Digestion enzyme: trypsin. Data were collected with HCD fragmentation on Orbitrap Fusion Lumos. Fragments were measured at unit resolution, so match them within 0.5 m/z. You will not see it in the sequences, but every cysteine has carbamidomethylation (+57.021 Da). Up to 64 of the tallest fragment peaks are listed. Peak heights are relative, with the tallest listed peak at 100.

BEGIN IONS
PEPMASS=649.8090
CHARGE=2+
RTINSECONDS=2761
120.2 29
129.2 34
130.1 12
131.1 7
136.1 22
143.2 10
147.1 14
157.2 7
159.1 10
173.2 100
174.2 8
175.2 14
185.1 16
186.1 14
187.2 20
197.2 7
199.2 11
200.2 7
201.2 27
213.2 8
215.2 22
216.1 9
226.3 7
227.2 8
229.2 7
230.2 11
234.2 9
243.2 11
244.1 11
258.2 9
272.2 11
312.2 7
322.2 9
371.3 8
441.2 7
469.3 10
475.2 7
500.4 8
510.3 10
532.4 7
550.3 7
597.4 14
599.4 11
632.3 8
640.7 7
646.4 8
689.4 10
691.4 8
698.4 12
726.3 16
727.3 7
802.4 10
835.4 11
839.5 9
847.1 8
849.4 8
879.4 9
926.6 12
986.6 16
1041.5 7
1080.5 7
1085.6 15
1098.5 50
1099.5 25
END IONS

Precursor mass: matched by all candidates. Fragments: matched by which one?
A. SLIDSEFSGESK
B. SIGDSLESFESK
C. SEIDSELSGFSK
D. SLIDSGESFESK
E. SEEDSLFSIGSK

Answer: B
Count the b and y ions that match: 5 for A, 11 for B, 3 for C, 7 for D and 2 for E.

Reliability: very high
Peak identities: y1 147.1, y2 234.2, y4 510.3, y5 597.4, y6 726.3, y7 839.5, y8 926.6, y9 1041.5, y10 1098.5, b2 201.2, b3 258.2, y1-H2O 129.2, y10-H2O 1080.5, a2 173.2, a3 230.2, imm(F) 120.2, y6 13C 727.3, y10 13C 1099.5